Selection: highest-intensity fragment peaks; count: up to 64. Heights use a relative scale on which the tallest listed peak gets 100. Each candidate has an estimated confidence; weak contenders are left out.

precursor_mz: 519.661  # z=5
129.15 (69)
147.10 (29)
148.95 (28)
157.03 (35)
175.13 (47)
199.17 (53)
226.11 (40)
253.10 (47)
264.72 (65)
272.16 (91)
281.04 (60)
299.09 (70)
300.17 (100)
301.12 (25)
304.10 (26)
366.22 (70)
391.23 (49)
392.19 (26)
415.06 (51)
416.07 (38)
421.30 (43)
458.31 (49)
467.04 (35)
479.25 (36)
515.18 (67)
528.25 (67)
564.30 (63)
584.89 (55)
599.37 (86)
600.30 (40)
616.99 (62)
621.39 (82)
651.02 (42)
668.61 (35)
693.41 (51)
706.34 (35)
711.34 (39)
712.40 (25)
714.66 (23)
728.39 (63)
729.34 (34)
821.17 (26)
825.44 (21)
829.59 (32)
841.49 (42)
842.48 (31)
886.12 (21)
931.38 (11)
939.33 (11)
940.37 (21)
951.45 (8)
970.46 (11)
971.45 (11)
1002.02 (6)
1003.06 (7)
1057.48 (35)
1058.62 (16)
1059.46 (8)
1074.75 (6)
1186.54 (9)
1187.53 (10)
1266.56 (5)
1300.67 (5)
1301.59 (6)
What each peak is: {"175.13": "y1 +R", "391.23": "y3 +LC", "528.25": "y4 +H", "264.72": "y4(2+)", "599.37": "y5 +A", "300.17": "y5(2+)", "728.39": "y6 +E", "841.49": "y7 +L", "421.30": "y7(2+)", "970.46": "y8 +E", "1057.48": "y9 +S", "1186.54": "y10 +E", "1300.67": "y11 +N", "651.02": "y11(2+)", "714.66": "y12(2+) +K", "515.18": "y13(3+) +N", "829.59": "y14(2+) +D", "886.12": "y15(2+) +I", "951.45": "y16(2+) +M", "1002.02": "y17(2+) +T", "668.61": "y17(3+)", "479.25": "b4", "693.41": "b6 +LT", "199.17": "a2", "600.30": "y5 isotope", "729.34": "y6 isotope"}
Likeliest peptide: ILDHLTMIDNKNESELEAHLCR (0.99)
Mods: none
Calculated monoisotopic mass: 2593.2629 Da
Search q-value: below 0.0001
From protein: Cytoskeleton-associated protein 5 (Ckap5, A2AGT5)
Protein positions: 1775-1796
Neutral mass: 2593.269 Da

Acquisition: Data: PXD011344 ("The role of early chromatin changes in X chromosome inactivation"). In terms of species, the sample is from Mus musculus. Recorded for this sample: strain: TX1072 female embryonic stem cell line or derived clone; material: embryonic stem cell nuclear extract; extract: anti-FLAG immunoprecipitation, on-bead digest. Proteolysis: trypsin. Spectra were acquired by HCD fragmentation; the instrument was Orbitrap Fusion. Low-resolution MS/MS; allow 0.5 m/z on fragment masses.